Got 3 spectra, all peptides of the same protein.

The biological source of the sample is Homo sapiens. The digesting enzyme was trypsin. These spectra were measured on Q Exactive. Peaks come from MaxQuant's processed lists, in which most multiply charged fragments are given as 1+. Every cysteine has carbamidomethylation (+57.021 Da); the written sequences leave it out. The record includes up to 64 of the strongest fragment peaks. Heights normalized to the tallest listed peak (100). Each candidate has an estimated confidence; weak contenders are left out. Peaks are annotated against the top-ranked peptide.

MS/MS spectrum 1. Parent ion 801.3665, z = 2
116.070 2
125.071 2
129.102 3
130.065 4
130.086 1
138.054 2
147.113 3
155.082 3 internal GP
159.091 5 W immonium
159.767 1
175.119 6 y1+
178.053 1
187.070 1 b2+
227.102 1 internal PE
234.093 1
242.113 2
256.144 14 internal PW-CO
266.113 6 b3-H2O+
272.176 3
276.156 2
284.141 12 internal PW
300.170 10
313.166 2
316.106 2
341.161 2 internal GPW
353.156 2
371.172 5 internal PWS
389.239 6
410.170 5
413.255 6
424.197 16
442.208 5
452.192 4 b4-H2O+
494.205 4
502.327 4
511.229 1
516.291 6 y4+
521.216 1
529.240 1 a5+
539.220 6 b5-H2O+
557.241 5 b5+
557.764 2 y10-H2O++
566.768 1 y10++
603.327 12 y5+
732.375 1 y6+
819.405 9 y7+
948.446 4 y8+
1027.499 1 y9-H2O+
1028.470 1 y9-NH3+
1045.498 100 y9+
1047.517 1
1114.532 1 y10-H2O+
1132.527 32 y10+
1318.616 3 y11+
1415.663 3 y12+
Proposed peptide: EGPWSPESESPMLR
Posterior probability: 99%

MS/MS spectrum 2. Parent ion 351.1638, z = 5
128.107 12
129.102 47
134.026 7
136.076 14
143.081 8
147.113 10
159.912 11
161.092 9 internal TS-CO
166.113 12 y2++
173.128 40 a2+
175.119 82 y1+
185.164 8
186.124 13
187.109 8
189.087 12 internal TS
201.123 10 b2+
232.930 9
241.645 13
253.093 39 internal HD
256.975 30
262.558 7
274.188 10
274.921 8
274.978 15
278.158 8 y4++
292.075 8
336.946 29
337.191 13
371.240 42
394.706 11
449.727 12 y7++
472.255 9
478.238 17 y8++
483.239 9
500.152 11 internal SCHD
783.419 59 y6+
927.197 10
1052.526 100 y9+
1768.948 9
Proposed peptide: VTSCHDPGDVEHSRR
Posterior probability: 99%

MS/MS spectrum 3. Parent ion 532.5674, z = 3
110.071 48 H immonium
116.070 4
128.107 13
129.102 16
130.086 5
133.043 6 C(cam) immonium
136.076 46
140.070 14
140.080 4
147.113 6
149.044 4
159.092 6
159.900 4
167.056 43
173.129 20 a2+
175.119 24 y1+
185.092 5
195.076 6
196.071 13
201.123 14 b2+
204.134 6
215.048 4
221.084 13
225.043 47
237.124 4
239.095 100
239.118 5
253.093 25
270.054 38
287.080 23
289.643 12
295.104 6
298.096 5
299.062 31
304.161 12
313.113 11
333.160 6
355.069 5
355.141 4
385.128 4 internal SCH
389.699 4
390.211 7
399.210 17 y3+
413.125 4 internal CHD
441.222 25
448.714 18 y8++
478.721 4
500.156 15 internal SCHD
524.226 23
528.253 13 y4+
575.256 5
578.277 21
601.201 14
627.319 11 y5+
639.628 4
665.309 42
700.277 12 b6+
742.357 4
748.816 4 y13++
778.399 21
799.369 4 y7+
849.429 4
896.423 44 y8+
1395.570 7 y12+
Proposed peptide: VTSCHDPGDVEHSR
Posterior probability: 99%

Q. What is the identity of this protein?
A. Seizure protein 6 homolog (SEZ6, Q53EL9).

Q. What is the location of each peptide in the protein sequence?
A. EGPWSPESESPMLR (137-150), VTSCHDPGDVEHSR (768-781), VTSCHDPGDVEHSRR (768-782).

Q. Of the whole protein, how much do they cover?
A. They account for 29 of the protein's 994 residues (3%).